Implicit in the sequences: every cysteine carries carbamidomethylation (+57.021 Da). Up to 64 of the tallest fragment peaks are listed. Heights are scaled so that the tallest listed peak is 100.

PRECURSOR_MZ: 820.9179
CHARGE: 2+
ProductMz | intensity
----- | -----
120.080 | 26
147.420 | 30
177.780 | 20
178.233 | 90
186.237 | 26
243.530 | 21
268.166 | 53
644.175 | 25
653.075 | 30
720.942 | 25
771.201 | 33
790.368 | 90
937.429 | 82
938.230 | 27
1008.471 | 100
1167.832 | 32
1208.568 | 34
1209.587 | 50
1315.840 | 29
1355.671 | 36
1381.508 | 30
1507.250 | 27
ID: ATIFSLAFGEDADRK
ID confidence: strong, 90%
Modified residues: none
Elemental formula: C73H113N19O24
Bonds covered: 5 of 14
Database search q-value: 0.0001
Protein: Inter-alpha-trypsin inhibitor heavy chain H4-like isoform X1 (LOC113492781, A0A7E5VDC6)
Position in protein: 540-554
Identified fragments: 1008.471 is y(9)+; 790.368 is y(7)+; 937.429 is y(8)+; 268.166 is b(3)-H2O+; 1355.671 is y(12)+; 1208.568 is y(11)+; 120.080 is imm. F

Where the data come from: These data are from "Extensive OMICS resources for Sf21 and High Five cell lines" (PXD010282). The study's record names Spodoptera frugiperda and Trichoplusia ni. Sample conditions: strain: High Five; material: cells; extract: tryptic peptides, high pH reversed-phase prefractionated; method: MaxQuant Andromeda peak list, HCD FTMS. The peptides result from digestion with trypsin. Charge deconvolution was applied to those fragments whose charge was readable.